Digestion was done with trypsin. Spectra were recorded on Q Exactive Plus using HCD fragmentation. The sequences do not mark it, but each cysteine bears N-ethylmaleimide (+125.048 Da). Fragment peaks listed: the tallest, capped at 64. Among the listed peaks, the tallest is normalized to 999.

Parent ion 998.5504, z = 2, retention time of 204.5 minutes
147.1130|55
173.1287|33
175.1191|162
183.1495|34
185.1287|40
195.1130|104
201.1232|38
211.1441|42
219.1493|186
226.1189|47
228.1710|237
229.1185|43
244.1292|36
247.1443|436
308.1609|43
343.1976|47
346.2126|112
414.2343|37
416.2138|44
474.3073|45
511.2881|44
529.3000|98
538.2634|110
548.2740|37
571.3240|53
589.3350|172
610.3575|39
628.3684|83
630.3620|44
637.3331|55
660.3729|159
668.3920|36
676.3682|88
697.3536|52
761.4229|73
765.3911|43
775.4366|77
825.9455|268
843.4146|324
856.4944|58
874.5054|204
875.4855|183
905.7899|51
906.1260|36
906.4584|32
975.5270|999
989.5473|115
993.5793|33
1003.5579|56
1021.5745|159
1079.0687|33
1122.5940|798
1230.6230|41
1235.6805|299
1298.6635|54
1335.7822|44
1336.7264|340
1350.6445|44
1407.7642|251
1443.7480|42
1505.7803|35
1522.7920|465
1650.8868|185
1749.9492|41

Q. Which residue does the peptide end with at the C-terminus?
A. It is arginine (R).

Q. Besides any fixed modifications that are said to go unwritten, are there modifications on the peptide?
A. No reportable modification.

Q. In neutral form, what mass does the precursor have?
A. Take the m/z, subtract 1.00728, multiply what remains by 2, and you get 1995.086 Da.

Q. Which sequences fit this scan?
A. FVVKDATLFPLQVSFER
Confidence: very strong, 99%
Other contenders: none in contention

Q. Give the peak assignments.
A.
175.1191 → y1
183.1495 → internal-PL-28
211.1441 → internal-PL
219.1493 → a2
228.1710 → internal-VK
244.1292 → internal-KD
247.1443 → b2
343.1976 → internal-VKD
346.2126 → b3
414.2343 → internal-VKDA
416.2138 → internal-KDAT
474.3073 → b4
511.2881 → b9(2+)
538.2634 → y4
571.3240 → b5-18
589.3350 → b5
637.3331 → y5
660.3729 → b6
761.4229 → b7
765.3911 → y6
825.9455 → y14(2+)
856.4944 → b8-18
874.5054 → b8
875.4855 → y15(2+)
975.5270 → y8
989.5473 → precursor-18(2+)
993.5793 → a9
1003.5579 → b9-18
1021.5745 → b9
1122.5940 → y9
1235.6805 → y10
1336.7264 → y11
1407.7642 → y12
1522.7920 → y13
1650.8868 → y14
1749.9492 → y15

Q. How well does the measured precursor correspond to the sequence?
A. The theoretical value, m/z 998.5488, yields a relative error of +1.7 ppm.